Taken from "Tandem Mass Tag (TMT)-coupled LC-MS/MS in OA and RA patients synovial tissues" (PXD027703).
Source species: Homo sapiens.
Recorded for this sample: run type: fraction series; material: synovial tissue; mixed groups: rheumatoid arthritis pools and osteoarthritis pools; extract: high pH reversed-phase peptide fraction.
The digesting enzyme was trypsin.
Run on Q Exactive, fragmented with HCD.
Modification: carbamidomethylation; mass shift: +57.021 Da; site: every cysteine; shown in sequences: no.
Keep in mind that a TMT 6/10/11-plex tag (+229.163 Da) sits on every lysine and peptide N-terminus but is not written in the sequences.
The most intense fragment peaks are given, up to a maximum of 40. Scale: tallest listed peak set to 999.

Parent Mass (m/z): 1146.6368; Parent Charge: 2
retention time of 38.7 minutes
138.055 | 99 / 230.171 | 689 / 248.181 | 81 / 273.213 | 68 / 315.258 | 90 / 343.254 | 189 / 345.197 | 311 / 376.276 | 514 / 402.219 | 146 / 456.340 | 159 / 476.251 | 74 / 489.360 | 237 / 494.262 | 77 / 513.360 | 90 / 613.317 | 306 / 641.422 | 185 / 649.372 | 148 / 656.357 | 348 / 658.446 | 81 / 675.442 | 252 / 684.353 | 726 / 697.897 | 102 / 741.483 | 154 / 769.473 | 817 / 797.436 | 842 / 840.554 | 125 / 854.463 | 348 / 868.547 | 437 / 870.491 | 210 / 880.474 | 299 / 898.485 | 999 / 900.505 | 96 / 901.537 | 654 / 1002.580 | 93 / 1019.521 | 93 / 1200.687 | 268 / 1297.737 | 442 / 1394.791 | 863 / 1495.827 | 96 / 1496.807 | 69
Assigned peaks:
mz,ion
376.276,y1
489.360,y2
675.442,y3
901.537,y5
1002.580,y6
1200.687,y8
1297.737,y9
649.372,y9(2+)
1394.791,y10
697.897,y10(2+)
1495.827,y11
345.197,b1
402.219,b2
613.317,b4
684.353,b5
797.436,b6
898.485,b7
880.474,b7-H2O
656.357,a5
870.491,a7
494.262,PPPTT internal
230.171,whole tag
First choice: DGPNALTPPPTTPEWIK, confident, 99%
Modified residues: only the fixed ones
Chemical formula: C100[13C]8H168N22[15N]2O30
Monoisotopic mass: 2291.2567 Da
Share of listed intensity explained: 73%
Backbone bonds with an ion: 13 of 16
Source protein: Sodium/potassium-transporting ATPase subunit alpha-1 (ATP1A1, P05023)
Species: Homo sapiens
Neutral mass: 2291.259 Da